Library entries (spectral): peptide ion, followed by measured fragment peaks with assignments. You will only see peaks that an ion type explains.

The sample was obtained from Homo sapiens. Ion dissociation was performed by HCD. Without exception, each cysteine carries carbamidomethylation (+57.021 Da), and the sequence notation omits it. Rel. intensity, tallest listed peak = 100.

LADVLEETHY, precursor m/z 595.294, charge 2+
110.072 <20> <imm. H>
136.076 <10> <imm. Y>
157.134 <74> <a2>
185.129 <59> <b2>
187.109 <31> <DV-28 internal>
215.103 <10> <DV internal>
239.115 <14> <TH internal>
243.135 <7> <LE internal>
286.140 <17> <ADV internal>
300.157 <100> <b3>
301.130 <7> <y2-18>
319.141 <62> <y2>
328.188 <7> <DVL internal>
371.230 <31> <a4>
399.224 <17> <b4>
420.189 <33> <y3>
497.200 <9> <EETH internal>
531.218 <10> <y4-18>
549.233 <22> <y4>
660.264 <18> <y5-18>
678.274 <55> <y5>
773.351 <8> <y6-18>
791.359 <89> <y6>
890.429 <25> <y7>
1005.456 <82> <y8>
1076.494 <36> <y9>
Assignment confidence: secure, 99%

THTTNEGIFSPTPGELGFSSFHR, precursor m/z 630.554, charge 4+
110.072 <10> <imm. H>
120.081 <100> <imm. F>
155.082 <8> <PG internal>
171.113 <20> <GI internal>
175.119 <18> <y1>
185.092 <7> <SP internal>
199.108 <19> <PT internal>
207.113 <12> <FS-28 internal>
235.108 <9> <FS internal>
239.114 <13> <b2>
284.125 <21> <PGE internal>
397.209 <7> <PGEL internal>
546.279 <8> <y4>
555.252 <8> <b5>
617.305 <95> <y11^2>
633.311 <17> <y5>
667.829 <10> <y12^2>
716.356 <18> <y13^2>
723.306 <9> <b7-18>
741.317 <46> <b7>
759.871 <10> <y14^2>
760.376 <11> <y14^2 isotope>
826.406 <8> <a8>
837.400 <34> <y7>
854.401 <31> <b8>
950.487 <15> <y8>
1136.550 <9> <y10>
1233.603 <30> <y11>
Assignment confidence: secure, 99%

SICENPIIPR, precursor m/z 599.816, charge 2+
86.097 <57> <imm. L/I>
133.043 <58> <imm. C(cam)>
173.128 <100> <a2>
175.119 <20> <y1>
201.124 <22> <b2>
262.087 <9> <CE-28 internal>
272.171 <70> <y2>
290.080 <25> <CE internal>
361.154 <13> <b3>
385.257 <18> <y3>
404.124 <20> <CEN internal>
595.392 <84> <y5>
709.434 <39> <y6>
838.478 <35> <y7>
998.510 <63> <y8>
Assignment confidence: secure, 99%